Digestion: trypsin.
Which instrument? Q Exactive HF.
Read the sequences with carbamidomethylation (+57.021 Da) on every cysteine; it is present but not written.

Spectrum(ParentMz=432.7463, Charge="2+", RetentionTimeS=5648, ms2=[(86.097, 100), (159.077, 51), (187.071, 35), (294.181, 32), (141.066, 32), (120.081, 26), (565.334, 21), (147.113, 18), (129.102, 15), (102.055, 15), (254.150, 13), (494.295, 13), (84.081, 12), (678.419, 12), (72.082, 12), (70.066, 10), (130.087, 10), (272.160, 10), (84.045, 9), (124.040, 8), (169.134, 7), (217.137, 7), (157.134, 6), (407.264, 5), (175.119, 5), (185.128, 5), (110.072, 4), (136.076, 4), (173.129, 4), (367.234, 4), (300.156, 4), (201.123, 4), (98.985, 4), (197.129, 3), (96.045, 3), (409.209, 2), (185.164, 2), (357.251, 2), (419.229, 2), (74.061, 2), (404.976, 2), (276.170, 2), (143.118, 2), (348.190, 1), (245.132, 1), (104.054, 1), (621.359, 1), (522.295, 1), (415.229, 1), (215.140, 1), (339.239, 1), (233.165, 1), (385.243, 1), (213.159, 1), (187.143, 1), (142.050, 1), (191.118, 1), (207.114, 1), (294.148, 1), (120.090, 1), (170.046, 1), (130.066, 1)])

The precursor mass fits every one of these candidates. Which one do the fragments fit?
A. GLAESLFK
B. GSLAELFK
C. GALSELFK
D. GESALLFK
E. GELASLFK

E, GELASLFK.

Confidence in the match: 99%
Assignments: 84.045 [imm E-H2O] | 84.081 [imm K-NH3] | 86.097 [imm L/I] | 102.055 [imm E] | 120.081 [imm F] | 129.102 [y1-H2O] | 130.087 [y1-NH3] | 147.113 [y1] | 157.134 [LA-CO internal] | 159.077 [a2] | 173.129 [SL-CO internal] | 185.128 [LA internal] | 187.071 [b2] | 201.123 [SL internal] | 272.160 [a3] | 276.170 [y2-H2O] | 294.181 [y2] | 300.156 [b3] | 348.190 [SLF internal] | 385.243 [LASL internal] | 407.264 [y3] | 419.229 [ASLF internal] | 494.295 [y4] | 565.334 [y5] | 678.419 [y6]